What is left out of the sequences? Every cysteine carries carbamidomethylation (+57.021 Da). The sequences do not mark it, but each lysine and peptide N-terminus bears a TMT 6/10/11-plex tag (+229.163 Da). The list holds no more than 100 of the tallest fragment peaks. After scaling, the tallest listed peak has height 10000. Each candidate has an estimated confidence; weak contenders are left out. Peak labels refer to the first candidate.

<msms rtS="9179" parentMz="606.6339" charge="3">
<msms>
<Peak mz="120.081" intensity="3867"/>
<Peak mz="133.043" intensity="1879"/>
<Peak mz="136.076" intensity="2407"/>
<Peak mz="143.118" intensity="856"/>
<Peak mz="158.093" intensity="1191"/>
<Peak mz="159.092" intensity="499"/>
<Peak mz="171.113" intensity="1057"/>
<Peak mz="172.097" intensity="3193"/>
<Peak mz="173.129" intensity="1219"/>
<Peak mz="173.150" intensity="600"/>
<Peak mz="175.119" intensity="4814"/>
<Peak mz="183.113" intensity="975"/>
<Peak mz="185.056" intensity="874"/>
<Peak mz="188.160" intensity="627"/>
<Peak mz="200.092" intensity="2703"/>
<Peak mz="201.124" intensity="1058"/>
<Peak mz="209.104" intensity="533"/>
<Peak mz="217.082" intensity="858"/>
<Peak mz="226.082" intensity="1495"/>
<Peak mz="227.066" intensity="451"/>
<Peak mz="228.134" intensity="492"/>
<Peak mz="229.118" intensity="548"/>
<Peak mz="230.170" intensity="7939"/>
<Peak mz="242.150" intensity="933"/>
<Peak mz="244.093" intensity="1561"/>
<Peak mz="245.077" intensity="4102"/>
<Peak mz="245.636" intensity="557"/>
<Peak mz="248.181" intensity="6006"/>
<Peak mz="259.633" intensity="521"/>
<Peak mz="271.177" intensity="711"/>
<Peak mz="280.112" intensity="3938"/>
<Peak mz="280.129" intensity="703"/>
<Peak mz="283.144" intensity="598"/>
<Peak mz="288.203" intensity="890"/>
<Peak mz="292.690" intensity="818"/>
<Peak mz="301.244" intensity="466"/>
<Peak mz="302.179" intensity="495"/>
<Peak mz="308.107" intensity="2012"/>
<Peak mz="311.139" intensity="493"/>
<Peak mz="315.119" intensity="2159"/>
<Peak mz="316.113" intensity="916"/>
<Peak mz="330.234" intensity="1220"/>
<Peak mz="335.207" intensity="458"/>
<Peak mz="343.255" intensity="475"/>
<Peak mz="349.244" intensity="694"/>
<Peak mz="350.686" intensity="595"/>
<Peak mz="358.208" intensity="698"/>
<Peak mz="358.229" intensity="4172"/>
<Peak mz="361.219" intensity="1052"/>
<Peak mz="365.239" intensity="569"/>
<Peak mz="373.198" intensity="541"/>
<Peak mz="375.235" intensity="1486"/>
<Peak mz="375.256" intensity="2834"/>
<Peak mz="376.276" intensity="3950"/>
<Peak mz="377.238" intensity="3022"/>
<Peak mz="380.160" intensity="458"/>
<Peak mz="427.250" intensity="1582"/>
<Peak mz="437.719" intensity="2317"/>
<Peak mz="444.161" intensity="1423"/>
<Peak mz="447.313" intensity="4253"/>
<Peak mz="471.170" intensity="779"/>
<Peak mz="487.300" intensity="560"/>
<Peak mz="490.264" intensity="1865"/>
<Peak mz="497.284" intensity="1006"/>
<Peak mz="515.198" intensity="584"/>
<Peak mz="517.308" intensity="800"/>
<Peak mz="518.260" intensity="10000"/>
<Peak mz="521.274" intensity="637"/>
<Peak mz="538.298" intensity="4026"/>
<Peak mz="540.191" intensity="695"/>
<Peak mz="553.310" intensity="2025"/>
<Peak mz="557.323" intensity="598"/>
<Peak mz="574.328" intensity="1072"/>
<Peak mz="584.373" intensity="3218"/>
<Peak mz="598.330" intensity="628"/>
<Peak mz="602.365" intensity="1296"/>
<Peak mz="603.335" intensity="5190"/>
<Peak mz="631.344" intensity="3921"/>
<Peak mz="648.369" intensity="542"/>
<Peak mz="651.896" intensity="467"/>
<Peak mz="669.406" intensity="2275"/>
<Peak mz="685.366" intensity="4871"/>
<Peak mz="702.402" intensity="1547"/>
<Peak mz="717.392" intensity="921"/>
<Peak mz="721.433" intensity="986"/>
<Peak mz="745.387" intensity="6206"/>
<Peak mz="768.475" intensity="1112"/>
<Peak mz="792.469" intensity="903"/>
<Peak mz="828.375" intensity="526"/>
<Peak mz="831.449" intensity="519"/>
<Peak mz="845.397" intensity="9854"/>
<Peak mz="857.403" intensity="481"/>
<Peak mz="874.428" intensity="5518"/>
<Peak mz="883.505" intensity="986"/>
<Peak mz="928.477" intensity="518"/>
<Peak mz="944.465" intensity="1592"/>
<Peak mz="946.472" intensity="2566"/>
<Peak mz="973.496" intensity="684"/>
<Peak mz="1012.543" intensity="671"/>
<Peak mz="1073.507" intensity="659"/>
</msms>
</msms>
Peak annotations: 175.119 [y1]; 288.203 [y2]; 375.235 [y3]; 538.298 [y4]; 685.366 [y5]; 845.397 [y6]; 944.465 [y7]; 1073.507 [y8]; 358.229 [b1]; 518.260 [b2]; 631.344 [b3]; 745.387 [b4]; 874.428 [b5]; 973.496 [b6]; 158.093 [y1-17]; 271.177 [y2-17]; 358.208 [y3-17]; 521.274 [y4-17]; 828.375 [y6-17]; 857.403 [b5-17]; 330.234 [a1]; 490.264 [a2]; 717.392 [a4]; 471.170 [CFY internal]; 120.081 [immonium F]; 133.043 [immonium C(cam)]; 136.076 [immonium Y]; 230.170 [intact tag]
What it could be:
#1 QCLNEVCFYSLR, 99%
Molecular formula: C76[13C]4H125N20[15N]O23S2 | Precursor mass error: -0.2 ppm | Share of listed intensity explained: 46% | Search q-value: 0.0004 | Source protein: Microfibrillar-associated protein 2 (MFAP2, P55001) | Neutral mass: 1816.880 Da | Residues the ladder does not order: none

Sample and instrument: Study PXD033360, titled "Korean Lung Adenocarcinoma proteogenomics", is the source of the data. Source species: Homo sapiens. Experimental condition: material: lung tissue; clinical group: never-smoker lung adenocarcinoma without EGFR or ALK alteration; extract: tryptic peptides, high-pH reversed-phase fraction, global proteome; fraction: 22. The digesting enzyme was trypsin. The fragmentation method was HCD, and the measurements were made on Q Exactive.